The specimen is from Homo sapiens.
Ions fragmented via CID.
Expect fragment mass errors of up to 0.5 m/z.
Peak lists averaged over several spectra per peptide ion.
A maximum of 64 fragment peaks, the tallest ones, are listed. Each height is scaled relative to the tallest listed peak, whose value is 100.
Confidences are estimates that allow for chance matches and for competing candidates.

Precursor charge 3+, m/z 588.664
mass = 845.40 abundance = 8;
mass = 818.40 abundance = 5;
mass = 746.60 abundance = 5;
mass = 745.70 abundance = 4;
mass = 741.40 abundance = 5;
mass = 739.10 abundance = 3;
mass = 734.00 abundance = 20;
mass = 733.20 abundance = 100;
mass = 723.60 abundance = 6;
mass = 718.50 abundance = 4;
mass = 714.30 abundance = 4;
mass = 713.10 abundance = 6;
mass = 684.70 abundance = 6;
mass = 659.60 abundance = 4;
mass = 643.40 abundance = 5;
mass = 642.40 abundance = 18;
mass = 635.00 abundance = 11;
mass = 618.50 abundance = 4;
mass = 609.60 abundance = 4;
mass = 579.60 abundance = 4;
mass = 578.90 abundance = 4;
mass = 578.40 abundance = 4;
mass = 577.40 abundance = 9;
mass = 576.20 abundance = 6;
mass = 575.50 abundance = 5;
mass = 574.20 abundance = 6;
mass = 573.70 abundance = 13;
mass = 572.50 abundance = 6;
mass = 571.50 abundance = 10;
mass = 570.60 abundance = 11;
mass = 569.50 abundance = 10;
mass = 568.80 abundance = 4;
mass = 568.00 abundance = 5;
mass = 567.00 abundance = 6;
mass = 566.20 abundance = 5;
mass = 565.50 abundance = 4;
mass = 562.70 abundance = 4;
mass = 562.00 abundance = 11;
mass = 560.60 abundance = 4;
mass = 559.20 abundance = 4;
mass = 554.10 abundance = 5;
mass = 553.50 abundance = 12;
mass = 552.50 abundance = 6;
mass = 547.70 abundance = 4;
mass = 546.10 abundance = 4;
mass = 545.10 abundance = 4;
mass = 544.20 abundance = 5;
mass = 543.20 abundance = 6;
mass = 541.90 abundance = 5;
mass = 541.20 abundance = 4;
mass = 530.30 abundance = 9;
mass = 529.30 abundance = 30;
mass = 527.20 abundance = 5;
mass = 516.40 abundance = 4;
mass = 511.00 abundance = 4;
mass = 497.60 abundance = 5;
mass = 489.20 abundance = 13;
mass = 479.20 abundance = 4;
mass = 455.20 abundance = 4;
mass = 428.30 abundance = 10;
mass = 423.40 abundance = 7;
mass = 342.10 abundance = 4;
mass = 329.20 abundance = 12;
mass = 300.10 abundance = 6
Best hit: GAGNPVGDKLNVITVGPR, very strong
Mods: none
Formula: C76H130N24O24
Backbone bonds with an ion: 7 of 17
Source protein: Catalase (CAT, P04040)
Species: Homo sapiens
Order taken from the database: G1-N4, P5-V6, G7-N11, G16-R18
Identified fragments:
* 300.10 = b4
* 329.20 = y3
* 428.30 = y4
* 479.20 = b6-NH3
* 489.20 = y14 3+
* 529.30 = y5
* 530.30 = y5 isotope
* 562.00 = b12 2+
* 635.00 = y12 2+
* 642.40 = y6
* 643.40 = y6 isotope
* 733.20 = y14 2+
* 741.40 = y7